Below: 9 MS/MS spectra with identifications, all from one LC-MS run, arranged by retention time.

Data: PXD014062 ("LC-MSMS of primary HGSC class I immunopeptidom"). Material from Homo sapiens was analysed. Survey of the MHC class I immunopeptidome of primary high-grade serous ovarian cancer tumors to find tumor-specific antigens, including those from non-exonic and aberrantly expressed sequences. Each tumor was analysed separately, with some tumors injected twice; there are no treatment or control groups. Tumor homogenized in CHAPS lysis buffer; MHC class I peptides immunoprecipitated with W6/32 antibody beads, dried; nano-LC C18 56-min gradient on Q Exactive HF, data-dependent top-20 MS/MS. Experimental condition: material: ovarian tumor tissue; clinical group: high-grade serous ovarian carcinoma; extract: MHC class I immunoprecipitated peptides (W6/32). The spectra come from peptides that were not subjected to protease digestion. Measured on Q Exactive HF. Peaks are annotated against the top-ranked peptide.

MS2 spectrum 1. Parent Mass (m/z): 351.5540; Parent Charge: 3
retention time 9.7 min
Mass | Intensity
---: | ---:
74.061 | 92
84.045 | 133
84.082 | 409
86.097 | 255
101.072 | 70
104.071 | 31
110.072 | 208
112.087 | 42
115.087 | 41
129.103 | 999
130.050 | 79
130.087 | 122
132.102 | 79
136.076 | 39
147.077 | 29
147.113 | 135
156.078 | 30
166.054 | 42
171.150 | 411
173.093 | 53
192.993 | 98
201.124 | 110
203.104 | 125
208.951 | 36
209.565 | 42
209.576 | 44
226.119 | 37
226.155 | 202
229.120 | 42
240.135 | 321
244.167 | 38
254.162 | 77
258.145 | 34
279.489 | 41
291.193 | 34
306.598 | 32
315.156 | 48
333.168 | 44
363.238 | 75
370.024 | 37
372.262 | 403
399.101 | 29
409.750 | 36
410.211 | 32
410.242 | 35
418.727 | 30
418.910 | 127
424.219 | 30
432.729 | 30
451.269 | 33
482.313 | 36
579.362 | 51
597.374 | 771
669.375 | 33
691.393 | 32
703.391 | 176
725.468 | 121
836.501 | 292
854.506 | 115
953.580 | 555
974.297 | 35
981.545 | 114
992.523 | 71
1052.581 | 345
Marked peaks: {"147.113": "y1+", "74.061": "y1++", "372.262": "y3+", "597.374": "y5+", "725.468": "y6+", "363.238": "y6++", "854.506": "y7+", "953.580": "y8+", "129.103": "y1-H2O+", "130.087": "y1-NH3+", "482.313": "y4-H2O+", "836.501": "y7-H2O+", "171.150": "a2+", "451.269": "internal KPQP", "84.045": "imm E-H2O", "84.082": "imm K-NH3", "101.072": "imm Q"}
Matches:
1. VVEKPQPKK, 99%
Molecular formula: C48H85N13O13 | Precursor mass error: +1.1 ppm | Share of listed intensity explained: 57% | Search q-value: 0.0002 | Residues whose order the peaks leave open: P5-Q6, P7-K8

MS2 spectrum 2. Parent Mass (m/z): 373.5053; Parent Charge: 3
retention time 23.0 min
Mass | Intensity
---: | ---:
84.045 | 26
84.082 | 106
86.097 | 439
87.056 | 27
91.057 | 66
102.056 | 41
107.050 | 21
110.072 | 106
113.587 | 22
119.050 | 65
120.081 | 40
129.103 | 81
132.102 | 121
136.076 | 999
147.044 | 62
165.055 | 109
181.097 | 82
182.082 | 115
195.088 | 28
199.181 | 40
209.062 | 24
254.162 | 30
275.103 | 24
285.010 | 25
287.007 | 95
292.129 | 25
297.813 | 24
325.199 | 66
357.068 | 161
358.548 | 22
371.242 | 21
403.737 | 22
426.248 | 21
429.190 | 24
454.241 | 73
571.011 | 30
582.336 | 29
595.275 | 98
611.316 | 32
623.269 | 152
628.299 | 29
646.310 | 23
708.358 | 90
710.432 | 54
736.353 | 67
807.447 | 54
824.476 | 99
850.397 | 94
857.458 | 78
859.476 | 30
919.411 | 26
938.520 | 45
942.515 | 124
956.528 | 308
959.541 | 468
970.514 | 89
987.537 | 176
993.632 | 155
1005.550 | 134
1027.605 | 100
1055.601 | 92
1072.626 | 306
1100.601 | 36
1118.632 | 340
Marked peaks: {"182.082": "y1+", "292.129": "b2+", "429.190": "b3+", "623.269": "b5+", "736.353": "b6+", "850.397": "b7+", "275.103": "b2-NH3+", "919.411": "b8-H2O+", "595.275": "a5+", "708.358": "a6+", "84.045": "imm Q-NH3", "86.097": "imm L/I", "87.056": "imm N", "110.072": "imm H", "136.076": "imm Y"}
Matches:
1. YQHGHINSY, 99%
Molecular formula: C50H67N15O15 | Precursor mass error: -0.0 ppm | Share of listed intensity explained: 35% | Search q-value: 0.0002 | Residues whose order the peaks leave open: Y1-Q2, G4-H5

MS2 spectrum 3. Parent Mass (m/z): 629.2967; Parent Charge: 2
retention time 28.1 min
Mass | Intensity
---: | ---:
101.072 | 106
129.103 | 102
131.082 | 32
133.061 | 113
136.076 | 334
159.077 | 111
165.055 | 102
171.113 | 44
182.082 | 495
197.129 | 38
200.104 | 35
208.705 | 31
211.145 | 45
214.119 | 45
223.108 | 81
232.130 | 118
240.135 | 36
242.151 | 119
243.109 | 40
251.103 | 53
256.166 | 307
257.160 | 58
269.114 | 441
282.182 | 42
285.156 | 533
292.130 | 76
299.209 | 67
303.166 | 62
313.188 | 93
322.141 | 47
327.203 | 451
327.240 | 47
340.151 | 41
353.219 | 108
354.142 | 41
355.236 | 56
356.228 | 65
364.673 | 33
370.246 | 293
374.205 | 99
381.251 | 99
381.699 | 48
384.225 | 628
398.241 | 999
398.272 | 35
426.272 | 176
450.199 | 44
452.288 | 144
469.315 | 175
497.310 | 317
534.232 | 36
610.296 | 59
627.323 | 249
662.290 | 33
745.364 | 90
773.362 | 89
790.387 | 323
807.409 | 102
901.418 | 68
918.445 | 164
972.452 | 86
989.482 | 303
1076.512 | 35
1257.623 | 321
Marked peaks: {"182.082": "y1+", "269.114": "y2+", "340.151": "y3+", "257.160": "b2+", "627.323": "b5+", "790.387": "b6+", "918.445": "b7+", "989.482": "b8+", "1076.512": "b9+", "251.103": "y2-H2O+", "322.141": "y3-H2O+", "450.199": "y4-H2O+", "240.135": "b2-NH3+", "610.296": "b5-NH3+", "773.362": "b6-NH3+", "901.418": "b7-NH3+", "972.452": "b8-NH3+", "534.232": "internal QNQY", "101.072": "imm Q", "136.076": "imm Y"}
Matches:
1. KQQNQYQASY, 99%
Molecular formula: C54H80N16O19 | Precursor mass error: +0.2 ppm | Share of listed intensity explained: 32% | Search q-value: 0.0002 | Residues whose order the peaks leave open: K1-Q2, Q3-Q5

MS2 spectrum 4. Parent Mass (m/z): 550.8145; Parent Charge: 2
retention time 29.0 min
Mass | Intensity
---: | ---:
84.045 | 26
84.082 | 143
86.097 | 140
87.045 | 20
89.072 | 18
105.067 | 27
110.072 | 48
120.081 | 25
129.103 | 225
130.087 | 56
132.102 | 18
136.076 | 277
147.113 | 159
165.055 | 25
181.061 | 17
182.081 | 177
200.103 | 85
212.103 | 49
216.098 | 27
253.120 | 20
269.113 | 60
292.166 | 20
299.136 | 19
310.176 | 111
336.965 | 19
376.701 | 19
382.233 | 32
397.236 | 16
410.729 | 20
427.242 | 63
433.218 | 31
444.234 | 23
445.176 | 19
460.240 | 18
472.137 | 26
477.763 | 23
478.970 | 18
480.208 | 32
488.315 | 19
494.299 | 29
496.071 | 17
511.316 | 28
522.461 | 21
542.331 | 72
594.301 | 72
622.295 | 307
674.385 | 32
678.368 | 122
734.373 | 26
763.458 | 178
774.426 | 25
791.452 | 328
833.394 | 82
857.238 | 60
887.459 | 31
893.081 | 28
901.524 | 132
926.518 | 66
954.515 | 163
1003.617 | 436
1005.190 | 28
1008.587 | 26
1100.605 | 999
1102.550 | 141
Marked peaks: {"147.113": "y1+", "310.176": "y2+", "674.385": "y6+", "901.524": "y8+", "200.103": "b2+", "427.242": "b4+", "678.368": "b7+", "791.452": "b8+", "954.515": "b9+", "477.763": "b9++", "129.103": "y1-H2O+", "130.087": "y1-NH3+", "292.166": "y2-H2O+", "774.426": "b8-NH3+", "763.458": "a8+", "926.518": "a9+", "84.045": "imm Q-NH3", "84.082": "imm K-NH3", "86.097": "imm L/I", "136.076": "imm Y"}
Matches:
1. AQARPPGIYK, 99%
Molecular formula: C50H81N15O13 | Precursor mass error: +0.6 ppm | Share of listed intensity explained: 42% | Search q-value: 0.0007 | Residues whose order the peaks leave open: A1-Q2, A3-R4, P5-G7

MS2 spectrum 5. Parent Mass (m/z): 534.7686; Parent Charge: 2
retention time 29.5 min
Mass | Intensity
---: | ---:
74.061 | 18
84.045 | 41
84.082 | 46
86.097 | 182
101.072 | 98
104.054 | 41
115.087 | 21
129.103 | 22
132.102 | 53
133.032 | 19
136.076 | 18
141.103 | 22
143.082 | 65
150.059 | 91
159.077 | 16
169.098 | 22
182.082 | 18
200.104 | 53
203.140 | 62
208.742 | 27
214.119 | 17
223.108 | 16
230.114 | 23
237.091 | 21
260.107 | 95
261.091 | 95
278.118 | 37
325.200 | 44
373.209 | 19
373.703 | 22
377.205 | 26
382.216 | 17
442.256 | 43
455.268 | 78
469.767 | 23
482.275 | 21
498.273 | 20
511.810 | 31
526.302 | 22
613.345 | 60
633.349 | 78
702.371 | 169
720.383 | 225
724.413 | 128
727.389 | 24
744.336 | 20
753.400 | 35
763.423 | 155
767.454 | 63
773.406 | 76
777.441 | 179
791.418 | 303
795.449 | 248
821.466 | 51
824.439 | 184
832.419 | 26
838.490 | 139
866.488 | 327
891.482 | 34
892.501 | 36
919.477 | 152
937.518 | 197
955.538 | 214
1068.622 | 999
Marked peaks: {"150.059": "y1+", "278.118": "y2+", "744.336": "y7+", "169.098": "b2+", "325.200": "b3+", "633.349": "b6+", "720.383": "b7+", "791.418": "b8+", "919.477": "b9+", "260.107": "y2-H2O+", "261.091": "y2-NH3+", "702.371": "b7-H2O+", "773.406": "b8-H2O+", "141.103": "a2+", "763.423": "a8+", "891.482": "a9+", "84.045": "imm Q-NH3", "101.072": "imm Q", "104.054": "imm M"}
Matches:
1. APRPPNSAQM, 99%
Molecular formula: C44H73N15O14S | Precursor mass error: +4.1 ppm | Share of listed intensity explained: 31% | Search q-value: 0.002 | Residues whose order the peaks leave open: A1-P2, P4-N6
Likely co-fragmented peptide: IPRDNKAAAL, 2+, precursor 534.81. Ions: y1+ 132.102, y2+ 203.140, b4+ 482.275, b6+ 724.413, b7+ 795.449, b8+ 866.488, y9+ 955.538

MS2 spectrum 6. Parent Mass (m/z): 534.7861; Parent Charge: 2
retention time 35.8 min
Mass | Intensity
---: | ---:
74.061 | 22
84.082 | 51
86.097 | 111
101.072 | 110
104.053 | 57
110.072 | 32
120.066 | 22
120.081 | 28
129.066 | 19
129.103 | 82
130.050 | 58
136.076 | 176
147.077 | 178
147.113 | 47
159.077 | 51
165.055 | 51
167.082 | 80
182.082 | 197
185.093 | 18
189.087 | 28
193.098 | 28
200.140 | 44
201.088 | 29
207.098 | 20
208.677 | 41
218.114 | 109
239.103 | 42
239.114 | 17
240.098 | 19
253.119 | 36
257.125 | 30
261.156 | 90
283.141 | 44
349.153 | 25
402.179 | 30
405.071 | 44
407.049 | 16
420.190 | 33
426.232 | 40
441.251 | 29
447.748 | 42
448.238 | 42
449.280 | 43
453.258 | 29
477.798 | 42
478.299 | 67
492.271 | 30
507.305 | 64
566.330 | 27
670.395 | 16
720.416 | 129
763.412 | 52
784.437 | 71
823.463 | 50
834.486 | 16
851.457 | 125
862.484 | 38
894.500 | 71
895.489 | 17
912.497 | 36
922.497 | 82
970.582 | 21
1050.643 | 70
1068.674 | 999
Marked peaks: {"147.077": "y1+", "218.114": "y2+", "349.153": "y3+", "453.258": "b4+", "720.416": "b7+", "851.457": "b8+", "426.232": "b8++", "922.497": "b9+", "129.066": "y1-H2O+", "130.050": "y1-NH3+", "201.088": "y2-NH3+", "823.463": "a8+", "894.500": "a9+", "283.141": "internal QPG", "86.097": "imm L/I", "101.072": "imm Q", "104.053": "imm M"}
Matches:
1. APRQPGLMAQ, 90%
Molecular formula: C45H77N15O13S | Precursor mass error: +2.9 ppm | Share of listed intensity explained: 29% | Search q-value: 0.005 | Residues whose order the peaks leave open: A1-Q4, P5-L7

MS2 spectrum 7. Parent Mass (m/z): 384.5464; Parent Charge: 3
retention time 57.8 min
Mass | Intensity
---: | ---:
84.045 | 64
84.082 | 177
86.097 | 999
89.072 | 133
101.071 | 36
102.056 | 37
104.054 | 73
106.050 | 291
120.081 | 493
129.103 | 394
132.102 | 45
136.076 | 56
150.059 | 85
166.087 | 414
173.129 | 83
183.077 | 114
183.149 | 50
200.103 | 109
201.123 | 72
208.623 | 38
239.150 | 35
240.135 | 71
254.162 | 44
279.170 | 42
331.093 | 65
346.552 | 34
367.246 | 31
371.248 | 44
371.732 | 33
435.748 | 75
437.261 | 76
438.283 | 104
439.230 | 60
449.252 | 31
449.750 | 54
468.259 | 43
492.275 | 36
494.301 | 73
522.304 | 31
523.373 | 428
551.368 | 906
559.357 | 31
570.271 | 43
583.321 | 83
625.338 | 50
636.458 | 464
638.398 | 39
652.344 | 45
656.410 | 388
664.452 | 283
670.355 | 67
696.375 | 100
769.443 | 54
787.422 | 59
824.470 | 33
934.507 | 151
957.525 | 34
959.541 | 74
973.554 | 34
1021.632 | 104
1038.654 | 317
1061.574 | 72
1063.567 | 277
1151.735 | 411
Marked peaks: {"166.087": "y1+", "279.170": "y2+", "494.301": "y4+", "625.338": "y5+", "696.375": "y6+", "824.470": "y7+", "200.103": "b2+", "468.259": "y8-NH3++", "1063.567": "y9-NH3+", "183.077": "b2-NH3+", "439.230": "b4-NH3+", "84.045": "imm Q-NH3", "84.082": "imm K-NH3", "86.097": "imm L/I", "101.071": "imm Q", "104.054": "imm M", "120.081": "imm F"}
Matches:
1. AQQKAMKSLF, 99%
Molecular formula: C51H86N14O14S | Precursor mass error: +0.4 ppm | Share of listed intensity explained: 34% | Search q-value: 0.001 | Residues whose order the peaks leave open: A1-Q2, K7-S8

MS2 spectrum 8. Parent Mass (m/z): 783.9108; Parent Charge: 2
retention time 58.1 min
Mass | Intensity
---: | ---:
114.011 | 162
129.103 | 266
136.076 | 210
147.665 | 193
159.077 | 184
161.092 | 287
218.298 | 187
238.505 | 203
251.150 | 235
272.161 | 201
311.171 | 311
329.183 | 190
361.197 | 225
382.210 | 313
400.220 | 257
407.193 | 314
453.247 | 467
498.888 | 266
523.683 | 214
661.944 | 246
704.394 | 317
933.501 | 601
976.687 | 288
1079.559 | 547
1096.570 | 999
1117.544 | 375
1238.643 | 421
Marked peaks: {"161.092": "y2+", "704.394": "y8+", "933.501": "y11+", "1096.570": "y12+", "1238.643": "y14+", "159.077": "b2+", "272.161": "b3+", "329.183": "b4+", "400.220": "b5+", "311.171": "b4-H2O+", "382.210": "b5-H2O+", "453.247": "b6-H2O+", "136.076": "imm Y"}
Matches:
1. SALGAAYGTAKSGTGIAA, 90%
Molecular formula: C67H111N19O24 | Precursor mass error: +1.3 ppm | Share of listed intensity explained: 56% | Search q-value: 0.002 | Residues whose order the peaks leave open: S1-A2, G8-A10, K11-I16

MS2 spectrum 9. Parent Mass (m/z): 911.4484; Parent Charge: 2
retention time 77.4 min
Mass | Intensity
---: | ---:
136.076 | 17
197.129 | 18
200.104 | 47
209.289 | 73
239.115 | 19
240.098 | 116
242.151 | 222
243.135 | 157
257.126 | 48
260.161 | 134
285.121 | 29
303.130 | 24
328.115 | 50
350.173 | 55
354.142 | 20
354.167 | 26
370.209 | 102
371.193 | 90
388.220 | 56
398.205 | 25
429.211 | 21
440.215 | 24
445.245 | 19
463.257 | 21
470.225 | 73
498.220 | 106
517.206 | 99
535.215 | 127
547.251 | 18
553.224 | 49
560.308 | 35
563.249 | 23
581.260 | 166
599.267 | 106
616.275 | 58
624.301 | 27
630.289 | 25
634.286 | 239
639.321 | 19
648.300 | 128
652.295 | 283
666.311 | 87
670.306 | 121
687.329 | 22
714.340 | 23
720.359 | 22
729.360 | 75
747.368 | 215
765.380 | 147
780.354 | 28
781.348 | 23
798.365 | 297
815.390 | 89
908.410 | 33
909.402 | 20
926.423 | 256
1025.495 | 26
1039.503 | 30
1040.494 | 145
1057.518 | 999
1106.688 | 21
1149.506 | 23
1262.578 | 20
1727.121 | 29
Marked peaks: {"260.161": "y2+", "388.220": "y3+", "560.308": "y5+", "1057.518": "y10+", "666.311": "b7+", "765.380": "b8+", "1149.506": "b12+", "242.151": "y2-H2O+", "243.135": "y2-NH3+", "370.209": "y3-H2O+", "371.193": "y3-NH3+", "1039.503": "y10-H2O+", "1040.494": "y10-NH3+", "398.205": "b5-H2O+", "648.300": "b7-H2O+", "747.368": "b8-H2O+", "197.129": "internal VP", "200.104": "internal AQ", "257.126": "internal QQ", "303.130": "internal SGGT", "328.115": "internal PDD", "350.173": "internal SYV", "429.211": "internal TAQQ", "498.220": "internal PDDGL", "599.267": "internal PDDGLT", "136.076": "imm Y"}
Matches:
1. ISGGTSYVPDDGLTAQQL, 90%
Molecular formula: C78H124N20O30 | Precursor mass error: +1.7 ppm | Share of listed intensity explained: 54% | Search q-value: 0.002 | Residues whose order the peaks leave open: I1-Y7, P9-G12, T14-A15, Q17-L18